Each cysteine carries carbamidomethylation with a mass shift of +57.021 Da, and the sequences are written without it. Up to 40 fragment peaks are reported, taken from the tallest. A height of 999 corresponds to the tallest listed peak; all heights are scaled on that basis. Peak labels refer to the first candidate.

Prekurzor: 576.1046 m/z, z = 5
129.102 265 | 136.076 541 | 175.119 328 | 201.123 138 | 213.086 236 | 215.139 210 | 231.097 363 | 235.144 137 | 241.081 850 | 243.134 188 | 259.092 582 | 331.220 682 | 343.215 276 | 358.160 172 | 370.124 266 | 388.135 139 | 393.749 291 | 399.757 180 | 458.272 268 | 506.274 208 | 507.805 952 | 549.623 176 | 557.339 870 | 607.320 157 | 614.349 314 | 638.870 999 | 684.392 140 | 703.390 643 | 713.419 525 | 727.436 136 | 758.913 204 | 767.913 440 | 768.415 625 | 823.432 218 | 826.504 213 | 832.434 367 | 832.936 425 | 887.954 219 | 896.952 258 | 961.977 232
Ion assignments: b2^2+ 129.102, Imm-Y 136.076, y1 175.119, int. LE-28 215.139, int. EE-28 231.097, int. EE-18 241.081, int. LE 243.134, int. EE 259.092, y2 331.220, int. VEE 358.160, int. EEE-18 370.124, int. EEE 388.135, y6^2+ 393.749, y7^2+ 458.272, y8^2+ 507.805, y9^2+ 557.339, b10^2+ 607.320, b5 614.349, y10^2+ 638.870, y11^2+ 703.390, b6 713.419, y12-18^2+ 758.913, y12^2+ 767.913, y12^2+ isotope 768.415, y13-18^2+ 823.432, b7 826.504, y13^2+ 832.434, y13^2+ isotope 832.936, y14-18^2+ 887.954, y14^2+ 896.952
Likeliest peptide: KKVEEVLEEEEEEYVVEKVLDRR, confident, 99%
Modifications: none
Formula: C125H206N32O45
Theoretical neutral mass: 2875.4815 Da
Precursor error: +1.8 ppm
Cleavages seen: 15 of 22
Source protein: Chromobox protein homolog 1 (CBX1, P83916)
Order taken from the database: V3-E5, K18-D21

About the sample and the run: Species sampled: Homo sapiens. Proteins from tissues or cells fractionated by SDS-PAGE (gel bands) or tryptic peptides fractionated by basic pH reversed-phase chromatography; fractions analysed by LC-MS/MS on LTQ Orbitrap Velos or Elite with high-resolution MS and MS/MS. Proteins were cut into peptides with trypsin. The spectra were recorded with HCD fragmentation.